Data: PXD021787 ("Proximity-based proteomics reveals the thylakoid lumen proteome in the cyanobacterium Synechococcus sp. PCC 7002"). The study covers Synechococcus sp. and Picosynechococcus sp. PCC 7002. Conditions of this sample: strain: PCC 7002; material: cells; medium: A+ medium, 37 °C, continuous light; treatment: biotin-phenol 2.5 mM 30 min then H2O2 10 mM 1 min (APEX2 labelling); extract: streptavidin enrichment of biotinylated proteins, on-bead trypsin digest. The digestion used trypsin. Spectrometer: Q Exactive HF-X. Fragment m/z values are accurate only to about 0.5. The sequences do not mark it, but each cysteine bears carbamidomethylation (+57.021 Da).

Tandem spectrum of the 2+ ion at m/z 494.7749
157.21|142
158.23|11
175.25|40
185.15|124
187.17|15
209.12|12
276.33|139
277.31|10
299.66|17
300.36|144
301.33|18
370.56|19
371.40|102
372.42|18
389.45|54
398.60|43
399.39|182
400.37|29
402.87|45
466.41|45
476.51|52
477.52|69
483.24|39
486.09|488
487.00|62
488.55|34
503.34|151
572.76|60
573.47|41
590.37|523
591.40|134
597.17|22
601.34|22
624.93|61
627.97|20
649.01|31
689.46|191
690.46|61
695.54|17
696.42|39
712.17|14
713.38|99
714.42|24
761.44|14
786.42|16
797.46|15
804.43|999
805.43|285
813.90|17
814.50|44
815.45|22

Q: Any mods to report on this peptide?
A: No, nothing to report.

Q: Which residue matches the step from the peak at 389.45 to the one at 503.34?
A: For a gap of 113.89, the match is asparagine (N), with residue mass 114.04.

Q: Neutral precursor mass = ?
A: 987.535 Da, calculated as (m/z − 1.00728) × 2.

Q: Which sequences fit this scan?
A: AIDVSNITR, secure

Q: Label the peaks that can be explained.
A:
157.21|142 [a2+]
158.23|11 [unknown]
175.25|40 [y1+]
185.15|124 [b2+]
187.17|15 [unknown]
209.12|12 [unknown]
276.33|139 [y2+]
277.31|10 [unknown]
299.66|17 [unknown]
300.36|144 [b3+]
301.33|18 [unknown]
370.56|19 [unknown]
371.40|102 [unknown]
372.42|18 [unknown]
389.45|54 [y3+]
398.60|43 [unknown]
399.39|182 [b4+]
400.37|29 [b4+ M+1]
402.87|45 [y7++]
466.41|45 [unknown]
476.51|52 [unknown]
477.52|69 [unknown]
483.24|39 [unknown]
486.09|488 [p-H2O++]
487.00|62 [unknown]
488.55|34 [unknown]
503.34|151 [y4+]
572.76|60 [unknown]
573.47|41 [unknown]
590.37|523 [y5+]
591.40|134 [y5+ M+1]
597.17|22 [unknown]
601.34|22 [unknown]
624.93|61 [unknown]
627.97|20 [unknown]
649.01|31 [unknown]
689.46|191 [y6+]
690.46|61 [y6+ M+1]
695.54|17 [unknown]
696.42|39 [b7-NH3+]
712.17|14 [unknown]
713.38|99 [b7+]
714.42|24 [b7+ M+1]
761.44|14 [unknown]
786.42|16 [unknown]
797.46|15 [unknown]
804.43|999 [y7+]
805.43|285 [y7+ M+1]
813.90|17 [unknown]
814.50|44 [b8+]
815.45|22 [b8+ M+1]